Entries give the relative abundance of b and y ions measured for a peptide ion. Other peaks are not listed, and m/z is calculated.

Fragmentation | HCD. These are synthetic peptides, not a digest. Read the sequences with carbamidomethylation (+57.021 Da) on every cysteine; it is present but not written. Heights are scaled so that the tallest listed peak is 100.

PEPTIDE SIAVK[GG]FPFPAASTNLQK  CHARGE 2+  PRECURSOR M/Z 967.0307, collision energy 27
pic 1173.626 intensité 100 <y11>
pic 1320.695 intensité 47 <y12>
pic 929.505 intensité 28 <y9>
pic 272.160 intensité 22 <b3>
pic 760.435 intensité 20 <b6>
pic 613.367 intensité 12 <b5>
pic 1562.833 intensité 10 <y13>
pic 371.229 intensité 8 <b4>
pic 781.920 intensité 8 <y13++>
pic 761.415 intensité 7 <y7>
pic 201.123 intensité 5 <b2>
pic 690.378 intensité 5 <y6>
pic 831.454 intensité 5 <y14++>
pic 866.973 intensité 5 <y15++>
pic 1004.556 intensité 5 <b8>
pic 1076.573 intensité 5 <y10>
pic 388.255 intensité 3 <y3>
pic 275.171 intensité 2 <y2>
pic 502.298 intensité 2 <y4>
pic 603.346 intensité 2 <y5>
pic 147.113 intensité 1 <y1>
pic 660.851 intensité 1 <y12++>
pic 857.488 intensité 1 <b7>

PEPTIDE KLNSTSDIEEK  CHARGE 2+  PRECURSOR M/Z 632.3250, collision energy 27
pic 1022.464 intensité 100 <y9>
pic 276.155 intensité 84 <y2>
pic 1135.548 intensité 67 <y10>
pic 518.282 intensité 59 <y4>
pic 988.495 intensité 57 <b9>
pic 746.368 intensité 52 <b7>
pic 147.113 intensité 40 <y1>
pic 242.186 intensité 30 <b2>
pic 908.421 intensité 30 <y8>
pic 1117.537 intensité 27 <b10>
pic 821.389 intensité 21 <y7>
pic 405.198 intensité 19 <y3>
pic 720.341 intensité 19 <y6>
pic 859.452 intensité 19 <b8>
pic 356.229 intensité 11 <b3>
pic 443.261 intensité 5 <b4>
pic 544.309 intensité 5 <b5>
pic 494.751 intensité 3 <b9++>
pic 559.272 intensité 3 <b10++>
pic 568.278 intensité 3 <y10++>

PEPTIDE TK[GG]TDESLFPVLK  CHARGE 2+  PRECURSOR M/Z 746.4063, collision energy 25
pic 1148.620 intensité 100 <y10>
pic 456.318 intensité 57 <y4>
pic 344.193 intensité 46 <b2>
pic 1036.495 intensité 32 <b8>
pic 1047.572 intensité 23 <y9>
pic 445.241 intensité 16 <b3>
pic 603.386 intensité 15 <y5>
pic 803.503 intensité 15 <y7>
pic 260.197 intensité 14 <y2>
pic 695.882 intensité 14 <y11++>
pic 932.545 intensité 13 <y8>
pic 889.426 intensité 11 <b7>
pic 147.113 intensité 8 <y1>
pic 1232.616 intensité 7 <b10>
pic 560.267 intensité 6 <b4>
pic 1345.700 intensité 6 <b11>
pic 716.471 intensité 5 <y6>
pic 567.277 intensité 3 <b9++>
pic 776.342 intensité 3 <b6>
pic 616.812 intensité 2 <b10++>
pic 673.354 intensité 2 <b11++>
pic 359.265 intensité 1 <y3>
pic 518.751 intensité 1 <b8++>
pic 1133.547 intensité 1 <b9>

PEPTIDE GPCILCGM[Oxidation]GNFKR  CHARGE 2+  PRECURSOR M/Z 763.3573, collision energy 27
pic 315.112 intensité 100 <b3>
pic 985.434 intensité 100 <y8>
pic 1098.518 intensité 80 <y9>
pic 175.119 intensité 40 <y1>
pic 428.196 intensité 40 <b4>
pic 606.305 intensité 40 <y10++>
pic 825.404 intensité 40 <y7>
pic 686.320 intensité 20 <y11++>

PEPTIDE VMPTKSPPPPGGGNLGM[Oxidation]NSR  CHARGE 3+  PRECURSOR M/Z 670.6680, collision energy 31
pic 683.830 intensité 100 <y14++>
pic 1075.495 intensité 70 <y11>
pic 586.777 intensité 62 <y12++>
pic 890.444 intensité 52 <y18++>
pic 580.251 intensité 47 <y5>
pic 231.116 intensité 42 <b2>
pic 635.304 intensité 34 <y13++>
pic 978.442 intensité 28 <y10>
pic 1172.548 intensité 23 <y12>
pic 1366.653 intensité 19 <y14>
pic 538.251 intensité 18 <y11++>
pic 1269.600 intensité 16 <y13>
pic 693.335 intensité 11 <y6>
pic 921.421 intensité 10 <y9>
pic 791.394 intensité 9 <y16++>
pic 864.399 intensité 7 <y8>
pic 841.918 intensité 6 <y17++>
pic 1453.685 intensité 6 <y15>
pic 175.119 intensité 5 <y1>
pic 347.171 intensité 5 <y6++>
pic 371.202 intensité 5 <b7++>
pic 419.728 intensité 5 <b8++>
pic 741.396 intensité 5 <b7>
pic 376.194 intensité 4 <y3>
pic 523.229 intensité 4 <y4>
pic 644.344 intensité 4 <b6>
pic 727.346 intensité 4 <y15++>
pic 807.378 intensité 4 <y7>
pic 262.151 intensité 2 <y2>

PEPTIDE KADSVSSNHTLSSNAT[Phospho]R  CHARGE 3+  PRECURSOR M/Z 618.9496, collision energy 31
pic 514.244 intensité 100 <b10++>
pic 789.374 intensité 74 <b8>
pic 463.720 intensité 71 <b9++>
pic 828.361 intensité 52 <y7>
pic 715.277 intensité 30 <y6>
pic 200.139 intensité 26 <b2>
pic 570.786 intensité 25 <b11++>
pic 175.119 intensité 20 <y1>
pic 315.166 intensité 19 <b3>
pic 750.358 intensité 17 <b15++>

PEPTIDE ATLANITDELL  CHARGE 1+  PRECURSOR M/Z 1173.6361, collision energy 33
pic 584.340 intensité 100 <b6>
pic 471.256 intensité 99 <b5>
pic 357.213 intensité 48 <b4>
pic 929.457 intensité 39 <b9>
pic 286.176 intensité 38 <b3>
pic 685.388 intensité 20 <b7>
pic 800.415 intensité 18 <b8>
pic 1042.542 intensité 8 <b10>
pic 173.092 intensité 7 <b2>
pic 245.186 intensité 7 <y2>